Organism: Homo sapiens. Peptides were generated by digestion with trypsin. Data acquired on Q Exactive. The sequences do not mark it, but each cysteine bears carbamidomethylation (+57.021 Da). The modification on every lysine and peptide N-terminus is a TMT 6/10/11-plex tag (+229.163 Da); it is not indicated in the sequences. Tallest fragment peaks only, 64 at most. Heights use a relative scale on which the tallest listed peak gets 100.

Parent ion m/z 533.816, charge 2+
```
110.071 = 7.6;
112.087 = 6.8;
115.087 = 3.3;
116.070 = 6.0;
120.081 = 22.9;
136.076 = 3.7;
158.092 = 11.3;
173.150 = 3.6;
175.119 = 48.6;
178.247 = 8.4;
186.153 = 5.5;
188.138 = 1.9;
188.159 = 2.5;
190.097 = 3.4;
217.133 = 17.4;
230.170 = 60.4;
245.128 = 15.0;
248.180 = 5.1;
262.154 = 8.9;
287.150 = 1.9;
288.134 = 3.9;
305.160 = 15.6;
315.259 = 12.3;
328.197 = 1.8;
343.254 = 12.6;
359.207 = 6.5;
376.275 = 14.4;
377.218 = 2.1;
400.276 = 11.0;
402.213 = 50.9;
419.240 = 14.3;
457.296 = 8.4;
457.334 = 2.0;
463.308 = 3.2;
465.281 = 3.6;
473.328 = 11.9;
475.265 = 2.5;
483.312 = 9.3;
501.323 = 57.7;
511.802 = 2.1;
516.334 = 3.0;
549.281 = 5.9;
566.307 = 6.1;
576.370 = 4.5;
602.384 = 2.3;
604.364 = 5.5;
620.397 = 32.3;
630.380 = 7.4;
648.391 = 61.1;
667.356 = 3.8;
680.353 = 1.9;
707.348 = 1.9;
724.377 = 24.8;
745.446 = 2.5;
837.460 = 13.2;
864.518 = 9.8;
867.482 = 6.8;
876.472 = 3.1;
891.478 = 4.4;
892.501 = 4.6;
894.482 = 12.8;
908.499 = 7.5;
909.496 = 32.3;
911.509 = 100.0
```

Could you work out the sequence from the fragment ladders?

The precursor, m/z 533.816 with charge state 2+, has neutral mass 1065.617 Da.

Take water plus a proton (19.018) as the start and read the y series from the C-terminus:
y1 175.119: +156.101 = R
y3 419.240: +244.121 = a gap, perhaps F + P, or L/I + M
y4 566.307: +147.067 = F
y5 667.356: +101.049 = T
y6 724.377: +57.021 = G
Gap from the last y ion to MH+: 342.25 = L/I with the terminal +229.16

Reading from the N-terminal end, the b series starts at a proton (1.007):
b1 343.254: +342.247 = L/I with the terminal +229.16
b2 400.276: +57.022 = G
b3 501.323: +101.047 = T
b4 648.391: +147.068 = F
b5 745.446: +97.055 = P
MH+ minus water minus the last b ion: 303.17 = a gap, perhaps F + R

Across the two ladders, b 745.446 to the complement of y 175.119: 147.07 = F

Match = LGTFPFR, mass (calc.) = 1065.617 Da. Telling L from I takes more than these masses.

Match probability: 99%
Labelled peaks: 648.39 (b4+); 230.17 (intact tag); 501.32 (b3+); 402.21 (y3-NH3+); 175.12 (y1+); 620.40 (a4+); 724.38 (y6+); 120.08 (immonium F); 217.13 (internal-FP-CO); 305.16 (y2-NH3+); 245.13 (internal-FP); 419.24 (y3+); 343.25 (b1+); 315.26 (a1+); 473.33 (a3+); 158.09 (y1-NH3+); 400.28 (b2+); 483.31 (b3-H2O+); 630.38 (b4-H2O+); 112.09 (immonium R-NH3); 566.31 (y4+); 549.28 (y4-NH3+); 667.36 (y5+); 745.45 (b5+); 707.35 (y6-NH3+)